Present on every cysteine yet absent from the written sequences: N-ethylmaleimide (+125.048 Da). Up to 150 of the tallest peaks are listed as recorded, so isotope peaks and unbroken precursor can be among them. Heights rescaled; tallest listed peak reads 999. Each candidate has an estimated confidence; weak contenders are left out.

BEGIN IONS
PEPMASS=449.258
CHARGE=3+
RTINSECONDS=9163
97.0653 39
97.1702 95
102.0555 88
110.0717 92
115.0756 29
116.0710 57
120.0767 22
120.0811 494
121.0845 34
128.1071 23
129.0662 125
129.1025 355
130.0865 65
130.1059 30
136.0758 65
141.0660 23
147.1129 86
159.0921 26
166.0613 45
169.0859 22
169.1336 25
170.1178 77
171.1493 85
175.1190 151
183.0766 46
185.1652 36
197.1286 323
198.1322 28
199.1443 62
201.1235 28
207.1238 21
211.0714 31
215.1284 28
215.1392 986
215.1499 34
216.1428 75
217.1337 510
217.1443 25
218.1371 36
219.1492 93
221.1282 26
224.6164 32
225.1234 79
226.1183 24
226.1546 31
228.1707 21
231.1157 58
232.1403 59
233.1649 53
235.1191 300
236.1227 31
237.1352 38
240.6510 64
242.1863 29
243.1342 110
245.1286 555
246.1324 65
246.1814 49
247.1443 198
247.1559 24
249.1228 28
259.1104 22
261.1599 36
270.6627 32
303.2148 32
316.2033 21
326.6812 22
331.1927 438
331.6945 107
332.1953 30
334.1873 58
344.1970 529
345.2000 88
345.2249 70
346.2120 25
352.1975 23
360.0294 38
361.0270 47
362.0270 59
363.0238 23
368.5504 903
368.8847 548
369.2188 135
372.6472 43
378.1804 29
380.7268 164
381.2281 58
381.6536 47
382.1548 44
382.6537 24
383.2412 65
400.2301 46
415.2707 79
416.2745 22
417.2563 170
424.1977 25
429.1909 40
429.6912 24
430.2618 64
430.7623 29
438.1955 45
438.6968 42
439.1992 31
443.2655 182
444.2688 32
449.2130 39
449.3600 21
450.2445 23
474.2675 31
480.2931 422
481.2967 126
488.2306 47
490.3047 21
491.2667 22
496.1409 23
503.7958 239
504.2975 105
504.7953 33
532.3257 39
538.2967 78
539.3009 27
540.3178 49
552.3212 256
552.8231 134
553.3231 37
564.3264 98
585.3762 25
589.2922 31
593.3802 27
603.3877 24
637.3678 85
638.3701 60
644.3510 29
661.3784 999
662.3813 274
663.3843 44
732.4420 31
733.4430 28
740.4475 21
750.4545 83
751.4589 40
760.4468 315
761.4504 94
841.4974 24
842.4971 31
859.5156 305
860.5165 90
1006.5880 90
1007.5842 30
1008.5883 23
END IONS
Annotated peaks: 175.1190 [y1 +R] | 303.2148 [y2 +K] | 417.2563 [y3 +N] | 564.3264 [y4 +F] | 661.3784 [y5 +P] | 331.1927 [y5 2+] | 760.4468 [y6 +V] | 380.7268 [y6 2+] | 859.5156 [y7 +V] | 430.2618 [y7 2+] | 1006.5880 [y8 +F] | 503.7958 [y8 2+] | 552.3212 [y9 2+ +P] | 368.5504 [y9 3+] | 243.1342 [b2 +EI] | 400.2301 [y3-NH3] | 644.3510 [y5-NH3] | 842.4971 [y7-NH3] | 225.1234 [b2-H2O] | 102.0555 [a1] | 215.1392 [a2] | 169.1336 [internal VP-CO] | 171.1493 [internal VV-CO] | 197.1286 [internal VP] | 199.1443 [internal VV] | 217.1337 [internal PF-CO] | 219.1492 [internal FV-CO] | 245.1286 [internal PF] | 247.1443 [internal FV] | 344.1970 [internal PFV] | 346.2120 [internal FVV] | 443.2655 [internal PFVV] | 540.3178 [internal PFVVP] | 120.0811 [imm(F)] | 121.0845 [imm(F) M+1] | 198.1322 [internal VP M+1] | 216.1428 [a2 M+1] | 217.1443 [a2 M+2] | 218.1371 [internal PF-CO M+1] | 246.1324 [internal PF M+1] | 331.6945 [y5 2+ M+1] | 332.1953 [y5 2+ M+2] | 345.2000 [internal PFV M+1] | 368.8847 [y9 3+ M+1] | 369.2188 [y9 3+ M+2] | 381.2281 [y6 2+ M+1] | 430.7623 [y7 2+ M+1] | 444.2688 [internal PFVV M+1] | 504.2975 [y8 2+ M+1] | 504.7953 [y8 2+ M+2] | 552.8231 [y9 2+ M+1] | 553.3231 [y9 2+ M+2] | 662.3813 [y5 M+1] | 663.3843 [y5 M+2] | 761.4504 [y6 M+1] | 860.5165 [y7 M+1] | 1007.5842 [y8 M+1] | 1008.5883 [y8 M+2]
Interpretation: EIPFVVPFNKR
Reliability: 99%
Modified residues: none | Elemental formula: C65H100N16O15 | Calculated monoisotopic mass: 1344.7554 Da | Bonds covered: 9 of 10 | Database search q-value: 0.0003 | From protein: Ubiquitin-protein ligase E3C (Dmel\CG3356, Q9W196) | Protein's organism: Drosophila melanogaster | Precursor neutral mass: 1344.752 Da | Stretches of unproven order: E1-I2

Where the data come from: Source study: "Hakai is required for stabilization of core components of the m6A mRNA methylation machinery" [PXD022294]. The sample was sourced from Drosophila melanogaster. Recorded for this sample: strain: S2R+; material: cells; genotype: control knockdown (lacZ dsRNA). For digestion, trypsin was used. Spectra from Q Exactive Plus, fragmentation method HCD.